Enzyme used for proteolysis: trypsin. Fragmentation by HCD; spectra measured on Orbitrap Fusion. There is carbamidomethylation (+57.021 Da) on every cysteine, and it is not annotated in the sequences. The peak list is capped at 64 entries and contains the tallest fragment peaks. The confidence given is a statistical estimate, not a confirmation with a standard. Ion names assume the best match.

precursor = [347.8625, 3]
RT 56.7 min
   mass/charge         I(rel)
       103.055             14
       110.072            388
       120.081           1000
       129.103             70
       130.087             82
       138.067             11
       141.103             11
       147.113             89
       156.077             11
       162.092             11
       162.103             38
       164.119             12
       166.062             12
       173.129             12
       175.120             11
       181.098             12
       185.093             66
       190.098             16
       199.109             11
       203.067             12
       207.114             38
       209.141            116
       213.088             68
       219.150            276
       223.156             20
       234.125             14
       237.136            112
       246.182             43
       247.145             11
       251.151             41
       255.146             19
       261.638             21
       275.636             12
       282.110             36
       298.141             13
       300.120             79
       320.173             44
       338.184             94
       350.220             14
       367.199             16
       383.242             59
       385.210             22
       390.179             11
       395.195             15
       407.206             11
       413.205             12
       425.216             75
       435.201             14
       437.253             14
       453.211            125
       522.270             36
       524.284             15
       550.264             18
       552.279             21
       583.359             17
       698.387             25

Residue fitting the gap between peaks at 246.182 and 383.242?
Gap of 137.060 observed, consistent with residue mass 137.059 for histidine (H).

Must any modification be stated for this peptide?
No reportable modification.

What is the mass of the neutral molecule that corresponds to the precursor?
In daltons, 1040.566, from (m/z − 1.00728) × 3.

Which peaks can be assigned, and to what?
mz,ion
147.113,y1
246.182,y2
383.242,y3
583.359,y5
698.387,y6
247.145,b2
129.103,y1-H2O
130.087,y1-NH3
219.150,a2
185.093,PD-CO internal
203.067,DS internal
209.141,HV-CO internal
213.088,PD internal
223.156,LH-CO internal
237.136,HV internal
251.151,LH internal
282.110,PDS-H2O internal
300.120,PDS internal
320.173,SLH-H2O internal
338.184,SLH internal
350.220,LHV internal
413.205,PDSL internal
437.253,SLHV internal
453.211,DSLH internal
550.264,PDSLH internal
110.072,immonium H
120.081,immonium F

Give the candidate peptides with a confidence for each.
FVPDSLHVK
Assignment confidence: 99%

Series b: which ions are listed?
b2.

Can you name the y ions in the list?
y1, y2, y3, y5 and y6.